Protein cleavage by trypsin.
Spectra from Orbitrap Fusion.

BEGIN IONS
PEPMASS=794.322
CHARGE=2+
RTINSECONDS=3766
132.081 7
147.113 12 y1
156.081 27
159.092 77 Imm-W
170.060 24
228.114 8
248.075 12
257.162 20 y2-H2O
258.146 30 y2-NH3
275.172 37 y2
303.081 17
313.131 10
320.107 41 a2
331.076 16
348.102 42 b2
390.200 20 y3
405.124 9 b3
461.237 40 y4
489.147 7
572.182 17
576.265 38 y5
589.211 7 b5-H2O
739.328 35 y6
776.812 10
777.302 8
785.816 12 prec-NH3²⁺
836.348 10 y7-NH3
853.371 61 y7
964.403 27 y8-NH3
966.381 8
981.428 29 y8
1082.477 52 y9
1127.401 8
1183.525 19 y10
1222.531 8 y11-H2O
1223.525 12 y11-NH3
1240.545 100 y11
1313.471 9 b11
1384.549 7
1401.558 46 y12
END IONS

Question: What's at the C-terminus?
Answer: Residue: lysine (K).

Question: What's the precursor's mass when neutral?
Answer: Neutral mass: 1586.629 Da; formula: (m/z − 1.00728) × 2.

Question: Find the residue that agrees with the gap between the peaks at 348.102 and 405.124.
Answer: The step is 57.022; glycine (G) has residue mass 57.021 and matches it.

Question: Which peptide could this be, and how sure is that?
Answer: WC[Carboxymethyl]GTTQNYDADQK [99%]

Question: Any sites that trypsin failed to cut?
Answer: Missed sites: 0.